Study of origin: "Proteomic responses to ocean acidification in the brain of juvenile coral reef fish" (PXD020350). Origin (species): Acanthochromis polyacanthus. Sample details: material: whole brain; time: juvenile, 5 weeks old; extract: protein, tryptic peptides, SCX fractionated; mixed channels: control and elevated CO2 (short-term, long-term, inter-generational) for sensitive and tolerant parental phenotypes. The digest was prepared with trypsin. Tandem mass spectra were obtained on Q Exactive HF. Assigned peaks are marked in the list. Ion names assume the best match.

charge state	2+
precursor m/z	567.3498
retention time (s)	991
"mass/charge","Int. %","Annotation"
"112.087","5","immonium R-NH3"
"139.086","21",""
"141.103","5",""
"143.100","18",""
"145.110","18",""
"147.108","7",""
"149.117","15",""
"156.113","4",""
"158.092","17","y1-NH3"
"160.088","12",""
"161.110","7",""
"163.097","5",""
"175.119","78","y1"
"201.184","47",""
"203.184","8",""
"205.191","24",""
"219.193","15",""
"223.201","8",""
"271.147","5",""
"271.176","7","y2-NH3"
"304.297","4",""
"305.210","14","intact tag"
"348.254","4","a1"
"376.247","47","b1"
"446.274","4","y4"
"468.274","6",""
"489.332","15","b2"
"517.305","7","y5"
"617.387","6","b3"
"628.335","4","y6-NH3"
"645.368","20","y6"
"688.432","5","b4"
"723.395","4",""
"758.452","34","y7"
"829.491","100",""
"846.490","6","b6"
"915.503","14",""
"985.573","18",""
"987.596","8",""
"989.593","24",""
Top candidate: [+304.2054]-ALQASALR
Assignment confidence: high, 99%
Could also be: none close
Error: -1.8 ppm; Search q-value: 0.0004; Precursor neutral mass: 1132.685 Da; Order taken from the database: S5-A6